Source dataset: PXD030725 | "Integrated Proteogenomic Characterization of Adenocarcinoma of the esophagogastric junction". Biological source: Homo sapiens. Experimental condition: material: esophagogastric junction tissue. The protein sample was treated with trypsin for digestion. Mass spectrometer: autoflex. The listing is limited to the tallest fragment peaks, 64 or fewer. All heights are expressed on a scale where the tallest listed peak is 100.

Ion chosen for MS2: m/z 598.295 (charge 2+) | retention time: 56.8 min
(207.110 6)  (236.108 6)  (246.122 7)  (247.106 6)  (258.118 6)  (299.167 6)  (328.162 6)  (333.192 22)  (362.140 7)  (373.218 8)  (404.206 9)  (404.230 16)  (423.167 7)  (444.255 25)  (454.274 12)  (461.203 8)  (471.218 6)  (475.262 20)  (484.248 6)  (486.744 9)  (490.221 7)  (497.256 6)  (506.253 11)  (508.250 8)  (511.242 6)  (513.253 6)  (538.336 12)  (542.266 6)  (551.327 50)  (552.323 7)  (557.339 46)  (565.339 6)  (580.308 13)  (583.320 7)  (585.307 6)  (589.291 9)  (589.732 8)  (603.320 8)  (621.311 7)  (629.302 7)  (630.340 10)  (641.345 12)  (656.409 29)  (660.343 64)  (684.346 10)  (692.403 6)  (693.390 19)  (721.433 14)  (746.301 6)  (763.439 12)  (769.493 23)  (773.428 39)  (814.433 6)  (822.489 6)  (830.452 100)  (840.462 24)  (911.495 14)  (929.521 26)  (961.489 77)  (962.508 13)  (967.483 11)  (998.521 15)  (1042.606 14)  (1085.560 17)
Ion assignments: 333.192 = y2 +WK, 404.230 = y3 +A, 475.262 = y4 +A, 603.320 = y5 +Q, 660.343 = y6 +G, 773.428 = y7 +L, 830.452 = y8 +G, 961.489 = y9 +M, 423.167 = b4, 207.110 = a2, 589.291 = prec-H2O++, 328.162 = int GQAA
Call: SFMGLGQAAWK
Reliability: near certain, 99%
Modified residues: none; Chemical formula: C55H82N14O14S; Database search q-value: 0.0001; Organism: Homo sapiens; Observed mass: 1194.575 Da; Order taken from the database: S1-F2, W10-K11